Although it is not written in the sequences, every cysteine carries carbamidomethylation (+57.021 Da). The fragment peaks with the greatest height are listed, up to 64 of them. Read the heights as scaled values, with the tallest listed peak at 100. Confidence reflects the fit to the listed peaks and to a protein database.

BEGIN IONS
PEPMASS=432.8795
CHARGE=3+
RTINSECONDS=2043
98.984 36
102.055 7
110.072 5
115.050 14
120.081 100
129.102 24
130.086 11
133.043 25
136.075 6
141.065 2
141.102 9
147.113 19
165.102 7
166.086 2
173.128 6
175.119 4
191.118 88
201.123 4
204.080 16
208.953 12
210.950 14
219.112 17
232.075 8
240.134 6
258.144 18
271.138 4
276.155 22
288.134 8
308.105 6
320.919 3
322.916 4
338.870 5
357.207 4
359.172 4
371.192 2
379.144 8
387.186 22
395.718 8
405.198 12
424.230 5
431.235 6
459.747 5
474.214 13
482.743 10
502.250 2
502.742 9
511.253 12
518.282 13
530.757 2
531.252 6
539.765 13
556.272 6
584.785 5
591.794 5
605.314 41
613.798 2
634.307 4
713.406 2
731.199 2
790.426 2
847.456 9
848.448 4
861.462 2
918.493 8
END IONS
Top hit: AFCAK(+114.04)SIEEK
Chance of being right: 0.99
Modified residues: a diglycine remnant of ubiquitin on K5
Chemical formula: C55H89N15O19S
Calculated mass: 1295.6180 Da
Share of listed intensity explained: 69%
Bonds covered: 8 of 9
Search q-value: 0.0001
Source protein: Beta-arrestin-2 (Arrb2, Q91YI4)
Order not fixed by the main ion series: A1-F2
Fragment matches: 120.081 imm F, 191.118 a2, 605.314 y5, 133.043 imm C(cam), 129.102 y1-H2O, 276.155 y2, 387.186 y3-H2O, 147.113 y1, 258.144 y2-H2O, 219.112 b2, 204.080 CA-CO internal, 474.214 CAK(+114.04) internal, 539.765 y8++, 518.282 y4, 405.198 y3, 130.086 y1-NH3, 847.456 y6, 918.493 y7, 379.144 b3, 232.075 CA internal, 102.055 imm E, 531.252 y8-NH3++, 308.105 FC internal, 173.128 SI-CO internal, 459.747 y7++, 424.230 y6++, 201.123 SI internal, 530.757 y8-H2O++

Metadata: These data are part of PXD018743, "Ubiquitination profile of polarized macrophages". Derived from Mus musculus. Experimental condition: material: macrophages; treatment: lipopolysaccharide; extract: K-ε-GG ubiquitin remnant peptide enrichment. The digestion used trypsin. For these measurements the instrument was Q Exactive and fragmentation was done by HCD.